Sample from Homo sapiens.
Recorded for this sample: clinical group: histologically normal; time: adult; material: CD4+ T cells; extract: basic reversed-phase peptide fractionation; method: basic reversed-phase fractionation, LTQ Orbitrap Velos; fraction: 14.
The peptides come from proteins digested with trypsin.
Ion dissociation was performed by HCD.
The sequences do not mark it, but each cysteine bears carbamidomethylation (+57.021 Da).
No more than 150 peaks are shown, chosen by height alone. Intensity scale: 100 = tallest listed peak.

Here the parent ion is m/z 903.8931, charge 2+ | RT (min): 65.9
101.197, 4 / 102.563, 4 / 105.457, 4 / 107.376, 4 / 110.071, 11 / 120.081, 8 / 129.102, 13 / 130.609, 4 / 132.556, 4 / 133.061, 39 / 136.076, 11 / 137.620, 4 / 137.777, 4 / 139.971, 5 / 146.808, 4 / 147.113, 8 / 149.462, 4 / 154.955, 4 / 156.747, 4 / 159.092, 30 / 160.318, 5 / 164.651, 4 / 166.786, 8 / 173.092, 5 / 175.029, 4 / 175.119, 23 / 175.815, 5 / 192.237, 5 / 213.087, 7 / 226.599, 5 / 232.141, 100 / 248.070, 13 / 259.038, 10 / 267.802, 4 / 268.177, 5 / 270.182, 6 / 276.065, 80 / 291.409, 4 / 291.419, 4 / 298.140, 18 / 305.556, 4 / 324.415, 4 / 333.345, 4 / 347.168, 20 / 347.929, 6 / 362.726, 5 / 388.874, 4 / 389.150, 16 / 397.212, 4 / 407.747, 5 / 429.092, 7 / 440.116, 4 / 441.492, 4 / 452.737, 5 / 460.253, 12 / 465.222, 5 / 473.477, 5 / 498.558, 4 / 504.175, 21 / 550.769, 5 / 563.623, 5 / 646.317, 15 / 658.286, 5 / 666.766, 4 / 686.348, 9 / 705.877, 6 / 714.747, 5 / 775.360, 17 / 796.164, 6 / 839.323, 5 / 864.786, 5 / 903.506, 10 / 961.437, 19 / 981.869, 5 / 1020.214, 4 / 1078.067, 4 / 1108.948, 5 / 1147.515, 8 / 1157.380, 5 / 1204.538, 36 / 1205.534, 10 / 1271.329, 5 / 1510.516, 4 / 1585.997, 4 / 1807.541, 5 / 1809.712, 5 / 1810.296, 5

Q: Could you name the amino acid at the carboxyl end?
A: Arginine, i.e. R.

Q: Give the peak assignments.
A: 175.12 y1 +R, 232.14 y2 +G, 347.17 y3 +N[Deamidated], 460.25 y4 +L, 646.32 y6 +GE, 775.36 y7 +E, 961.44 y8 +W, 1147.52 y9 +W, 1204.54 y10 +G, 276.07 b2 +DC, 389.15 b3 +I, 504.18 b4 +D, 248.07 a2, 159.09 imm W, 1205.53 y10 M+1

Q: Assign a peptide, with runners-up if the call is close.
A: DCIDVGWWEGELN[Deamidated]GR
ID confidence: near certain
Other possibilities: none

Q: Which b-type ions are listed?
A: b2, b3 and b4.

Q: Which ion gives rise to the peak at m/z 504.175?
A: The signal at m/z 504.175 is annotated b4: the first 4 residues (DCID), charge 1+.

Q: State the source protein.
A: SH3 domain-containing kinase-binding protein 1 (SH3KBP1, Q96B97), residues 300 to 314.